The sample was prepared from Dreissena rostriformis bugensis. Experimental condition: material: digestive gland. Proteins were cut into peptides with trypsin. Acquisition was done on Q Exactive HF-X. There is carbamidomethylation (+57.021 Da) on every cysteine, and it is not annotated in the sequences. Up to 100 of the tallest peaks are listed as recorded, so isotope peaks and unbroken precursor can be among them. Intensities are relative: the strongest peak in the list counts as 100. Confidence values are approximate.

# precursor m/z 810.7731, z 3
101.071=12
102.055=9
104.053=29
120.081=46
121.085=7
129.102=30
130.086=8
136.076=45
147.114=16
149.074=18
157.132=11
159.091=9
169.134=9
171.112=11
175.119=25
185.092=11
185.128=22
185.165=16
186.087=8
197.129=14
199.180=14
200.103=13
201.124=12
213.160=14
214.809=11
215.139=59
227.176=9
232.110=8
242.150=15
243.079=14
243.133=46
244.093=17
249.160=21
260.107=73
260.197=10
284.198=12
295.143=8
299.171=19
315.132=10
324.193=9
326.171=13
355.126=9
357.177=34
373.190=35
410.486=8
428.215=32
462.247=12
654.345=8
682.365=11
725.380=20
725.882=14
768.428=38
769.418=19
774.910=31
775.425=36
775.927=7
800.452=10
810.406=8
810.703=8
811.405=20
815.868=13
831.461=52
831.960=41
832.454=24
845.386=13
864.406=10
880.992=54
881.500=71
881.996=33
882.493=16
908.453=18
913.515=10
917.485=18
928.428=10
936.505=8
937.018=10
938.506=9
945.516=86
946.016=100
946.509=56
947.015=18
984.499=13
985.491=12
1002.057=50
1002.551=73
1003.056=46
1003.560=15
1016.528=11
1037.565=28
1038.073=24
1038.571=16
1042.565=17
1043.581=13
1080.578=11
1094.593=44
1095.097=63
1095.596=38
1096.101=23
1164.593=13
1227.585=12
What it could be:
1) LENALEVLVNTGRLPEAAFFAR	almost certain
Elemental formula: C110H176N30O32
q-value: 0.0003
Assigned peaks: 102.06 Imm-E, 120.08 Imm-F, 121.09 Imm-F isotope, 175.12 y1, 215.14 a2, 243.13 b2, 299.17 internal NAL, 315.13 internal ENA, 357.18 b3, 428.22 b4, 682.37 y6, 725.38 y13²⁺, 725.88 y13²⁺ isotope, 769.42 b7, 774.91 y14²⁺, 831.46 y15²⁺, 831.96 y15²⁺ isotope, 880.99 y16²⁺, 881.50 y16²⁺ isotope, 882.00 y16²⁺ 2nd isotope, 882.49 y16²⁺ 3rd isotope, 908.45 y8, 936.51 y17-H2O²⁺, 945.52 y17²⁺, 946.02 y17²⁺ isotope, 1002.06 y18²⁺, 1002.55 y18²⁺ isotope, 1003.06 y18²⁺ 2nd isotope, 1003.56 y18²⁺ 3rd isotope, 1037.57 y19²⁺, 1038.07 y19²⁺ isotope, 1038.57 y19²⁺ 2nd isotope, 1094.59 y20²⁺, 1095.10 y20²⁺ isotope, 1095.60 y20²⁺ 2nd isotope, 1096.10 y20²⁺ 3rd isotope